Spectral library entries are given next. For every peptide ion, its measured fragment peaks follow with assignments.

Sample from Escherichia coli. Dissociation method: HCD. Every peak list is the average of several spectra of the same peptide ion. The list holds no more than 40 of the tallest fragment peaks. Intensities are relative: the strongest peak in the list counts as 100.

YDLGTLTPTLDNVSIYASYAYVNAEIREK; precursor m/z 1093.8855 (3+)
228.135	15	?
229.155	49	?
230.114	17	?
244.130	22	?
254.150	22	?
279.098	26	b2
326.208	26	?
360.193	16	?
369.177	20	?
427.219	15	int(PTLD)
440.250	25	?
532.243	22	b5-H2O
570.312	21	?
587.320	53	?
640.331	20	int(PTLDNV)
645.324	18	b6-H2O
728.361	17	?
746.374	20	b7-H2O
768.450	36	?
852.485	28	?
859.463	30	y7
895.510	40	?
958.533	25	y8
1045.533	19	y18++
1121.590	30	y9
1158.620	42	?
1159.123	65	?
1192.634	35	y10
1226.675	44	?
1258.644	100	y22++
1304.687	26	?
1309.160	34	y23++
1355.689	23	y11
1359.189	81	?
1366.204	18	?
1426.774	23	?
1442.729	37	y12
1513.772	39	y13
1676.832	55	y14
1876.958	46	y16
Conf.: near certain, 99%

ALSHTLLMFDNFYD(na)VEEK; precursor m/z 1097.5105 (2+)
110.071	100	imm H
120.081	19	imm F
129.102	29	y1-H2O
130.086	21	y1-NH3
136.076	18	imm Y
147.113	28	y1
157.133	28	a2
175.119	15	?
179.093	14	?
185.128	22	b2
186.124	19	?
197.104	27	int(SH-CO)
214.119	24	?
225.098	42	int(SH)
239.113	17	int(HT)
258.144	29	y2-H2O
276.155	20	y2
308.137	16	int(SHT-H2O)
326.144	20	int(SHT)
381.224	28	a4
387.187	22	y3-H2O
391.207	12	b4-H2O
409.219	18	b4
482.273	14	a5
492.255	24	b5-H2O
504.269	15	y4
510.267	32	b5
605.339	13	b6-H2O
937.350	14	?
1065.448	34	y8
1068.401	12	?
1151.547	14	?
1327.537	12	y10
1458.589	24	y11
1571.685	28	y12
1572.668	19	y12 13C
1684.761	16	y13
1685.736	20	?
1690.747	24	b14
1785.815	21	y14
Conf.: near certain, 99%